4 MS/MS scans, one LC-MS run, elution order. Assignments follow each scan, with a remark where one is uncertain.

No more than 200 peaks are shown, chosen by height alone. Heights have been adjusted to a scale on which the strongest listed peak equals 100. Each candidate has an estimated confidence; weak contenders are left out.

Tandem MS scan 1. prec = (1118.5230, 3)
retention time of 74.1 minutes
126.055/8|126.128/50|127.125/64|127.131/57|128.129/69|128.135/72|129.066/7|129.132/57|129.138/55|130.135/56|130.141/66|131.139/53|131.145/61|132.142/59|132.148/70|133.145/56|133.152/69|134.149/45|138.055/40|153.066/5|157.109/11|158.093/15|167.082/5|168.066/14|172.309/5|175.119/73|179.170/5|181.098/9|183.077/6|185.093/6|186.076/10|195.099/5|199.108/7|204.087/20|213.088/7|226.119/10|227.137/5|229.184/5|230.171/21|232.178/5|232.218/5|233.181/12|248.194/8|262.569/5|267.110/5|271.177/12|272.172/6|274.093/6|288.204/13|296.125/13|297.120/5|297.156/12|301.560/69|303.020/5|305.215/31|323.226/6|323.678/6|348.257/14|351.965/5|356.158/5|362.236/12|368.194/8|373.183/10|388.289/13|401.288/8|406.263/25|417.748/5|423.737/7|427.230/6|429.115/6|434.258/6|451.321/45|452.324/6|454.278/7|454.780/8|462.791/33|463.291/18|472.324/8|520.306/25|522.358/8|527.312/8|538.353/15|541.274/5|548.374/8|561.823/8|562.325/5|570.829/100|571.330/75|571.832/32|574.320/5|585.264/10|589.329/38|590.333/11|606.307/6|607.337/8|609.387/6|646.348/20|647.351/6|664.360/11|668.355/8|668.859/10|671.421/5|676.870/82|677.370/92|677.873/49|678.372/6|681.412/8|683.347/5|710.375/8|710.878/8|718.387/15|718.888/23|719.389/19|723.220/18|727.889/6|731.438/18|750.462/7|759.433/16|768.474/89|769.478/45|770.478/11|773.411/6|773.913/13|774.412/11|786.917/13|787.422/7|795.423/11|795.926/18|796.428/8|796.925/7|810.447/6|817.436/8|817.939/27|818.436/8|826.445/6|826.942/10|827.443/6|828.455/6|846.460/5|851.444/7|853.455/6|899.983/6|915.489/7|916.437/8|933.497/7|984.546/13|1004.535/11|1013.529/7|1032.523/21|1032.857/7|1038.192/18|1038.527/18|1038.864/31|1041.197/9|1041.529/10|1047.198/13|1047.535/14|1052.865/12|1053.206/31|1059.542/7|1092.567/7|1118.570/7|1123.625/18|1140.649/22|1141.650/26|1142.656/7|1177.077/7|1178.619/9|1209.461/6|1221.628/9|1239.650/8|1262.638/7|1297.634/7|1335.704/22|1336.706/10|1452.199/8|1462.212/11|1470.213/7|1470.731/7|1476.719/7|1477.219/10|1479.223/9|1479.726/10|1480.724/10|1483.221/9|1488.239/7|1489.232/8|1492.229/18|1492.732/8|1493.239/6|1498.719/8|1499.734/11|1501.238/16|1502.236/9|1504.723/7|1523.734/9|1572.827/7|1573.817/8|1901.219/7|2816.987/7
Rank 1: (tmtpro)-TNSGIS(ph)SASGGSTEPTT(ph)PDSERPAQALLR with an M+2 precursor (confidence 0.70); else (tmtpro)-TNS(ph)GISSASGGSTEPTT(ph)PDSERPAQALLR with an M+2 precursor (confidence 0.10); else (tmtpro)-TNSGISS(ph)ASGGSTEPTT(ph)PDSERPAQALLR with an M+2 precursor (confidence 0.10)
The site of the modification is ambiguous.
Matched peaks for the first candidate: reporter 126.128 | reporter 127.125 | reporter 127.131 | reporter 128.129 | reporter 128.135 | reporter 129.132 | reporter 129.138 | reporter 130.135 | reporter 130.141 | reporter 131.139 | reporter 131.145 | reporter 132.142 | reporter 132.148 | reporter 133.145 | reporter 133.152 | reporter 134.149 | y1-H2O 157.109 | y1-NH3 158.093 | y1 175.119 | y2-NH3 271.177 | y2 288.204 | internal PAQ 297.156 | cleaved tag 305.215 | internal PAQA 368.194 | internal SER 373.183 | y3 401.288 | b1 406.263 | y8-NH3(2+) 454.278 | y8-NH3(2+)+i 454.780 | y8(2+) 462.791 | y8(2+)+i 463.291 | y4 472.324 | b2 520.306 | y9(2+) 527.312 | y10-H2O(2+) 561.823 | y10-H2O(2+)+i 562.325 | y10(2+) 570.829 | y10(2+)+i 571.330 | y10(2+)+2i 571.832 | internal PDSER 585.264 | b3-H2O 589.329 | b3-H2O+i 590.333 | b3 607.337 | b4-H2O 646.348 | b4-H2O+i 647.351 | b4 664.360 | y12-NH3(2+) 668.355 | y12-NH3(2+)+i 668.859 | y6 671.421 | y12(2+) 676.870 | y12(2+)+i 677.370 | y12(2+)+2i 677.873 | y12(2+)+3i 678.372 | y13-H3PO4(2+) 718.387 | y13-H3PO4(2+)+i 718.888 | y13-H3PO4(2+)+2i 719.389 | b5-H2O 759.433 | y7 768.474 | y7+i 769.478 | y7+2i 770.478 | y15-H3PO4(2+) 817.436 | y15-H3PO4(2+)+i 817.939 | y15-H3PO4(2+)+2i 818.436 | b6-H3PO4 846.460 | b7-H3PO4 933.497 | b8-H3PO4 1004.535 | y10-NH3 1123.625 | y10 1140.649 | y10+i 1141.650 | y10+2i 1142.656 | y12-NH3 1335.704 | y12-NH3+i 1336.706

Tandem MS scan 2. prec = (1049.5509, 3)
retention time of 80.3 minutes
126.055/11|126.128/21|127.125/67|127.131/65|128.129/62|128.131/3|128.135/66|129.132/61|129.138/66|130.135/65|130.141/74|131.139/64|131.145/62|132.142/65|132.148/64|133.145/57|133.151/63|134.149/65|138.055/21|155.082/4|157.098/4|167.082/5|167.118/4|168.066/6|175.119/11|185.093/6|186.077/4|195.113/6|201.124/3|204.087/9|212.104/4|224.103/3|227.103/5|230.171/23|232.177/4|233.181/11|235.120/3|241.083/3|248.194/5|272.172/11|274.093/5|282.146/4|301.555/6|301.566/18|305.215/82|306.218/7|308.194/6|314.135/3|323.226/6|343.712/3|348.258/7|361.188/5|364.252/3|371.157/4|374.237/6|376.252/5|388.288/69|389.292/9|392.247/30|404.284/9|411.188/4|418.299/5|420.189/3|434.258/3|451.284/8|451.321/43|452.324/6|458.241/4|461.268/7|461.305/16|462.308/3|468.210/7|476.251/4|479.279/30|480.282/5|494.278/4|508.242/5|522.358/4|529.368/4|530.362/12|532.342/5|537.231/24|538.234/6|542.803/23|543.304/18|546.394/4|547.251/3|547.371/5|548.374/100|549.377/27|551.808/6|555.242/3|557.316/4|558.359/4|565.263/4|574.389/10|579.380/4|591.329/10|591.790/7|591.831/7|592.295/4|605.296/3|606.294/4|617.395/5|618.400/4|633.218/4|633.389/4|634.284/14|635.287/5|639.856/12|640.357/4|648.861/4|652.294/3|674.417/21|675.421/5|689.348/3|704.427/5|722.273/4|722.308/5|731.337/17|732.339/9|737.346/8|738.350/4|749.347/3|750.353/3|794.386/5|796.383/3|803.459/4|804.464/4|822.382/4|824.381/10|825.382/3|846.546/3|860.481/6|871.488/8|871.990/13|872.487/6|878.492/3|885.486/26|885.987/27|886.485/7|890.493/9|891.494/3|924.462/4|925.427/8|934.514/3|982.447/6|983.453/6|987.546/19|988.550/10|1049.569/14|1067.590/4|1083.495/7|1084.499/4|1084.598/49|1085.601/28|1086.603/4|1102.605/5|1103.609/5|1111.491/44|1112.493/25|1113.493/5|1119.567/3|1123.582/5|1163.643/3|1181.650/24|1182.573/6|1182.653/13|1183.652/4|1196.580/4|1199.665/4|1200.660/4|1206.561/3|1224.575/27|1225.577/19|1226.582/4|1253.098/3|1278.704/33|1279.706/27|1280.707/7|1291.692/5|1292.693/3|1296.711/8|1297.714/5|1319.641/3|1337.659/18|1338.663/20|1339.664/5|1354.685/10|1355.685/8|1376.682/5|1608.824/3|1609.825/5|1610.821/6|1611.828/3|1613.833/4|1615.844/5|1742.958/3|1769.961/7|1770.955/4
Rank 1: [+304.2071]-SSPC[+58.0055]STGEILK[+304.2071]PPPPSEGS[+79.9663]PK[+304.2071] with an M+1 precursor (confidence 0.90)
Matched peaks: reporter 126.128 | reporter 127.125 | reporter 127.131 | reporter 128.129 | reporter 128.131 | reporter 128.135 | reporter 129.132 | reporter 129.138 | reporter 130.135 | reporter 130.141 | reporter 131.139 | reporter 131.145 | reporter 132.142 | reporter 132.148 | reporter 133.145 | reporter 133.151 | reporter 134.149 | internal SP-CO 157.098 | internal SP-H2O 167.082 | internal PP-CO 167.118 | internal SP 185.093 | internal PP 195.113 | internal PPS 282.146 | cleaved tag 305.215 | cleaved tag+i 306.218 | internal PSE 314.135 | a1 364.252 | internal PSEG 371.157 | b1 392.247 | internal PPSE 411.188 | a2 451.284 | y1 451.321 | y1+i 452.324 | b2-H2O 461.268 | internal PPSEG 468.210 | internal PPPPS 476.251 | b2 479.279 | b2+i 480.282 | y7-H3PO4(2+) 494.278 | internal PPPSE 508.242 | y2-H2O 530.362 | y8-H3PO4(2+) 542.803 | y8-H3PO4(2+)+i 543.304 | internal LK[+304.2071] 546.394 | y2 548.374 | y2+i 549.377 | internal PPPSEG 565.263 | y9-H3PO4(2+) 591.329 | y8(2+) 591.790 | y9-H3PO4(2+)+i 591.831 | y8(2+)+i 592.295 | internal PPPPSE 605.296 | internal PPPPSE+i 606.294 | y3-H3PO4 617.395 | y3-H3PO4+i 618.400 | internal PC[+58.0055]STGE 633.218 | y10-H3PO4(2+) 639.856 | y10-H3PO4(2+)+i 640.357 | y4-H3PO4 674.417 | y4-H3PO4+i 675.421 | b4 737.346 | b4+i 738.350 | a5 796.383 | y5-H3PO4 803.459 | y5-H3PO4+i 804.464 | b5 824.381 | b5+i 825.382 | b11(2+) 885.486 | b11(2+)+i 885.987 | b11(2+)+2i 886.485 | y6-H3PO4 890.493 | y6-H3PO4+i 891.494 | b6 925.427 | b7 982.447 | b7+i 983.453 | y7-H3PO4 987.546 | y7-H3PO4+i 988.550 | a8 1083.495 | a8+i 1084.499 | y8-H3PO4 1084.598 | y8-H3PO4+i 1085.601 | y8-H3PO4+2i 1086.603 | y15-NH3(2+) 1102.605 | b8 1111.491 | b8+i 1112.493 | b8+2i 1113.493 | y9-H3PO4 1181.650 | y8 1182.573 | y9-H3PO4+i 1182.653 | y9-H3PO4+2i 1183.652 | a9 1196.580 | b9-H2O 1206.561 | b9 1224.575 | b9+i 1225.577 | b9+2i 1226.582 | y10-H3PO4 1278.704 | y10-H3PO4+i 1279.706 | y10-H3PO4+2i 1280.707 | b10-H2O 1319.641 | b10 1337.659 | b10+i 1338.663 | b10+2i 1339.664 | y10 1376.682 | b11 1769.961 | b11+i 1770.955

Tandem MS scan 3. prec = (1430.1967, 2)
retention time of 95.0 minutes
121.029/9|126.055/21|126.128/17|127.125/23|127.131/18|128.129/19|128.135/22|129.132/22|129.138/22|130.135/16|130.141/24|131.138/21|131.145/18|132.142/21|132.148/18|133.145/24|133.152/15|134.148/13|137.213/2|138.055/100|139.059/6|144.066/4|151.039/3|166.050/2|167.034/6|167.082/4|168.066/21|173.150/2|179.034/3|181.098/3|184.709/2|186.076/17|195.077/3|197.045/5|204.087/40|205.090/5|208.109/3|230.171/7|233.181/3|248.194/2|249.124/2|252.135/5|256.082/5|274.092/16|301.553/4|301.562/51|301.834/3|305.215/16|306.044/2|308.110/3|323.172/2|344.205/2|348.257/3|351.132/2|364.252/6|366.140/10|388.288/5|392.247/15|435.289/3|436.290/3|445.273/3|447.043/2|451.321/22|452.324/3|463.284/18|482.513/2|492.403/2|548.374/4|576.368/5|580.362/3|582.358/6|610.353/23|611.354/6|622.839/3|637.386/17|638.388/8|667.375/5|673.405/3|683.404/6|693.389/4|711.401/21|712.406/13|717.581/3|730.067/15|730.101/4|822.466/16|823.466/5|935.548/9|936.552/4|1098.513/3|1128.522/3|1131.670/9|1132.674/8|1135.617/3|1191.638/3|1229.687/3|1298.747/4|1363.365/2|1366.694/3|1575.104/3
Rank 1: (tmtpro)-SAFTPATATGSS(ph)PS(ph)PVLGQGEK(tmtpro) with an M+1 precursor (confidence 0.20); else (tmtpro)-SAFTPAT(ph)ATGSSPS(ph)PVLGQGEK(tmtpro) with an M+1 precursor (confidence 0.15); else (tmtpro)-SAFTPAT(ph)ATGSS(ph)PSPVLGQGEK(tmtpro) with an M+1 precursor (confidence 0.15); else (tmtpro)-SAFTPATAT(ph)GSSPS(ph)PVLGQGEK(tmtpro) with an M+1 precursor (confidence 0.10)
The site of the modification is ambiguous.
Matched peaks for the first candidate: reporter 126.128 | reporter 127.125 | reporter 127.131 | reporter 128.129 | reporter 128.135 | reporter 129.132 | reporter 129.138 | reporter 130.135 | reporter 130.141 | reporter 131.138 | reporter 131.145 | reporter 132.142 | reporter 132.148 | reporter 133.145 | reporter 133.152 | reporter 134.148 | cleaved tag 305.215 | a1 364.252 | b1 392.247 | a2 435.289 | b2-H2O 445.273 | y1 451.321 | y1+i 452.324 | b2 463.284 | y2 580.362 | a3 582.358 | b3 610.353 | b3+i 611.354 | y3 637.386 | y3+i 638.388 | a4 683.404 | b4-H2O 693.389 | b4 711.401 | b4+i 712.406 | y5 822.466 | y5+i 823.466 | y6 935.548 | y6+i 936.552 | y8 1131.670 | y8+i 1132.674 | b10-H2O 1191.638

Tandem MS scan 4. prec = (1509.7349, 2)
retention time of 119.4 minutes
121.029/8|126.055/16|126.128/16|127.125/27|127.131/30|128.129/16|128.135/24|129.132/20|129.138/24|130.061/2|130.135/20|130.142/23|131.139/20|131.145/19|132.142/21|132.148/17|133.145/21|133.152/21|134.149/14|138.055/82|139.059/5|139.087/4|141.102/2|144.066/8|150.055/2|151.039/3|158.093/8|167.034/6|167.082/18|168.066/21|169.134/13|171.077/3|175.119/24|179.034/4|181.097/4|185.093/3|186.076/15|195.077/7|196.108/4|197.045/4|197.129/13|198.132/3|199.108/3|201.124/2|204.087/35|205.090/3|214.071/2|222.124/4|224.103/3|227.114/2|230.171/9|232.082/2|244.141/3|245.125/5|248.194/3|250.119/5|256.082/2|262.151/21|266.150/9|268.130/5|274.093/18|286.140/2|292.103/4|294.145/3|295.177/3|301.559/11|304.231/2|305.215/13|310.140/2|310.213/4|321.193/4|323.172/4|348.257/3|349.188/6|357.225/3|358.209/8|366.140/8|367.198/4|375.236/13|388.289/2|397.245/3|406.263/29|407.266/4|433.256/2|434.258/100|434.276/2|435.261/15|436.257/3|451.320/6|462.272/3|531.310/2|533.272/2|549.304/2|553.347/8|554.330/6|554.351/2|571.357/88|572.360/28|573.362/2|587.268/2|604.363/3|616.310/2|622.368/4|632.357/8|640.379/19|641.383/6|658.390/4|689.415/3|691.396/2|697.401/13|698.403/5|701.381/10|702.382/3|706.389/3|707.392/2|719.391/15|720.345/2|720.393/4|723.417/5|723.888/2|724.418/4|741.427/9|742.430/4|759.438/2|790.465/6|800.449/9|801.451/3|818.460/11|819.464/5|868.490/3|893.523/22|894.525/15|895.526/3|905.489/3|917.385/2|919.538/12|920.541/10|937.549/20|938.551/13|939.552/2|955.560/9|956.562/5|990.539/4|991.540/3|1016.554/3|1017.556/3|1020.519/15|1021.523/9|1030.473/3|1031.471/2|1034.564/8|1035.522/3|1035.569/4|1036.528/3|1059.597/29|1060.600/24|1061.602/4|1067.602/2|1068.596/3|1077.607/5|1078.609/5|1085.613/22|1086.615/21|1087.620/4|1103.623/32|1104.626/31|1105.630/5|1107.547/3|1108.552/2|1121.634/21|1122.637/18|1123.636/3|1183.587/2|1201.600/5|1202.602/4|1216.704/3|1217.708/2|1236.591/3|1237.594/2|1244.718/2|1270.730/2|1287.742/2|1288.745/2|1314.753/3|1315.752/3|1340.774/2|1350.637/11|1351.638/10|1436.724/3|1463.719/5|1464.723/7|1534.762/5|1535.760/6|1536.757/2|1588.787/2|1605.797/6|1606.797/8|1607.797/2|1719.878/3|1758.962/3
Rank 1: (tmtpro)-EPTSVSDSENIAAIPS(ph)PVTS(ph)PVLSR with an M+1 precursor (confidence 0.95)
Formula: C117[13C]7H208N30[15N]2O50P2 | Explained intensity: 56%
Matched peaks: reporter 126.128 | reporter 127.125 | reporter 127.131 | reporter 128.129 | reporter 128.135 | reporter 129.132 | reporter 129.138 | reporter 130.135 | reporter 130.142 | reporter 131.139 | reporter 131.145 | reporter 132.142 | reporter 132.148 | reporter 133.145 | reporter 133.152 | reporter 134.149 | y1-NH3 158.093 | internal PV-CO 169.134 | y1 175.119 | internal PT-H2O 181.097 | internal PV 197.129 | internal PV+i 198.132 | internal PT 199.108 | internal VT 201.124 | y2-H2O 244.141 | y2-NH3 245.125 | y2 262.151 | internal PTS-H2O 268.130 | internal PTS 286.140 | cleaved tag 305.215 | internal PVL 310.213 | y3-H2O 357.225 | y3-NH3 358.209 | y3 375.236 | internal PVLS 397.245 | a1 406.263 | a1+i 407.266 | b1 434.258 | b1+i 435.261 | b2 531.310 | y5-H2O 553.347 | y5-NH3 554.330 | y5-H2O+i 554.351 | y5 571.357 | y5+i 572.360 | y5+2i 573.362 | internal PTSVSD 587.268 | a3 604.363 | b3 632.357 | y6-H3PO4 640.379 | y6-H3PO4+i 641.383 | a4 691.396 | b4-H2O 701.381 | b4-H2O+i 702.382 | b4 719.391 | y6-H2O 720.345 | b4+i 720.393 | y7-H3PO4 741.427 | y7-H3PO4+i 742.430 | a5 790.465 | b5-H2O 800.449 | b5-H2O+i 801.451 | b5 818.460 | b5+i 819.464 | b6 905.489 | y9-H3PO4 937.549 | y9-H3PO4+i 938.551 | y9-H3PO4+2i 939.552 | b7 1020.519 | b7+i 1021.523 | y9 1035.522 | y9+i 1036.528 | b8 1107.547 | b8+i 1108.552 | y11-H3PO4 1201.600 | y11-H3PO4+i 1202.602 | b9 1236.591 | b9+i 1237.594 | b10 1350.637 | b10+i 1351.638 | b11 1463.719 | b11+i 1464.723 | b12 1534.762 | b12+i 1535.760 | b12+2i 1536.757 | b13 1605.797 | b13+i 1606.797 | b13+2i 1607.797

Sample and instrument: The sample was taken from Mus musculus. Brains lysed, digested, labeled with 16 TMT tags and pooled; basic pH RP fractionation, 95% phosphopeptide enrichment and 5% whole proteome; nano-LC 2.5 h (proteome) or 4 h (phospho) gradient on Q Exactive HF. The sample: material: brain. Protein cleavage by trypsin. Run on Q Exactive HF, fragmented with HCD.